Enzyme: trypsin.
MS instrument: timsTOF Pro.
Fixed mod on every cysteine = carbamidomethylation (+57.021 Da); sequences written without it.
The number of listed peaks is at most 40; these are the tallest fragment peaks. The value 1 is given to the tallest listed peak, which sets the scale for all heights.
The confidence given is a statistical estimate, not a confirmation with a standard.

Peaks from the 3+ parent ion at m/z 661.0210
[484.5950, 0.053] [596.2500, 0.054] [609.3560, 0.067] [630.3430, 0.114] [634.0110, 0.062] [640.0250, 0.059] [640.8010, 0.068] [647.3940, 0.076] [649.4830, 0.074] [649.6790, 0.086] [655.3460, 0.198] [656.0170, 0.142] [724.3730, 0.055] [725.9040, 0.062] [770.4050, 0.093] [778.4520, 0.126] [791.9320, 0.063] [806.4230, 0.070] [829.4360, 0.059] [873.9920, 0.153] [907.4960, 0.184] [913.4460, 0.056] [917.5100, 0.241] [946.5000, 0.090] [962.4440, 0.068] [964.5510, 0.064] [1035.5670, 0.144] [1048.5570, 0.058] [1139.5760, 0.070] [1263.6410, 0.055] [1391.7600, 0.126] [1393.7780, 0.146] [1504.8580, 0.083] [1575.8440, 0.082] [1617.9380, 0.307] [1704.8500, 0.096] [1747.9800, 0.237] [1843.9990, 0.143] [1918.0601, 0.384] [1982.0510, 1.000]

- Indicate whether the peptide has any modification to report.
  Yes, the peptide carries oxidation on M1.

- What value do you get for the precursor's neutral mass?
  Subtract 1.00728 from the m/z and multiply the result by 3: 1980.041 Da.

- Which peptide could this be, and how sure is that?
  M(+15.99)SELLKEVQEENKFLK
Confidence: confident, 99%

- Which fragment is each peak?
  778.4520 → y6
907.4960 → y7
1391.7600 → y11
1504.8580 → y12
1617.9380 → y13
873.9920 → y14++
917.5100 → y15++
946.5000 → b8
655.3460 → precursor-NH3+++

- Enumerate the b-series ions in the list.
  b8.

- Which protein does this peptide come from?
  Kinectin (Ktn1, Q61595), residues 939 to 954; number of other genes with the same peptide: 1.

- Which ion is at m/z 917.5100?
  For m/z 917.5100, the assignment is y15++: the last 15 residues (SELLKEVQEENKFLK), charge 2+.